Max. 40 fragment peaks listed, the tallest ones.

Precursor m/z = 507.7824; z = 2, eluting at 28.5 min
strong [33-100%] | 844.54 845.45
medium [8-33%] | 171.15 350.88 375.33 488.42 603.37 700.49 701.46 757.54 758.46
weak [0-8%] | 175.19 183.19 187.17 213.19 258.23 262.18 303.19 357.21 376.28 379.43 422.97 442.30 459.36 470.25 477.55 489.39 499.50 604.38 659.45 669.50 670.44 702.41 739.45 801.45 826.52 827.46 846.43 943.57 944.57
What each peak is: 175.19 is y1 | 262.18 is y2 | 375.33 is y3 | 488.42 is y4 | 603.37 is y5 | 700.49 is y6 | 350.88 is y6²⁺ | 757.54 is y7 | 379.43 is y7²⁺ | 844.54 is y8 | 422.97 is y8²⁺ | 943.57 is y9 | 171.15 is b2 | 258.23 is b3 | 357.21 is y3-H2O | 739.45 is y7-H2O | 826.52 is y8-H2O | 376.28 is y3 isotope | 489.39 is y4 isotope | 604.38 is y5 isotope | 701.46 is y6 isotope | 758.46 is y7 isotope | 845.45 is y8 isotope | 944.57 is y9 isotope
Call: AVSGPDIISR [high, 99%]
Molecular formula: C43H75N13O15 | Calculated monoisotopic mass: 1013.5506 Da | Precursor mass error: -0.3 ppm | Share of listed intensity explained: 87% | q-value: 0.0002 | Order not shown by the fragments: none

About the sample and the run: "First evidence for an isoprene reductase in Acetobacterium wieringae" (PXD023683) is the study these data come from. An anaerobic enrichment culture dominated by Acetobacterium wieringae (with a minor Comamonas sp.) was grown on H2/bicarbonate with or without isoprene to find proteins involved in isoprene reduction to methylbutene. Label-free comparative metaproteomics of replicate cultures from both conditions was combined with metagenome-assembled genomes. Sample conditions: organism: enrichment culture (Acetobacterium wieringae and Comamonas sp.); material: cells; medium: H2/bicarbonate minimal medium; treatment: no isoprene; time: 10 days. Digestion of the proteins employed trypsin. Data were collected with HCD fragmentation on Orbitrap Fusion Lumos. Fragments were measured at unit resolution, so match them within 0.5 m/z.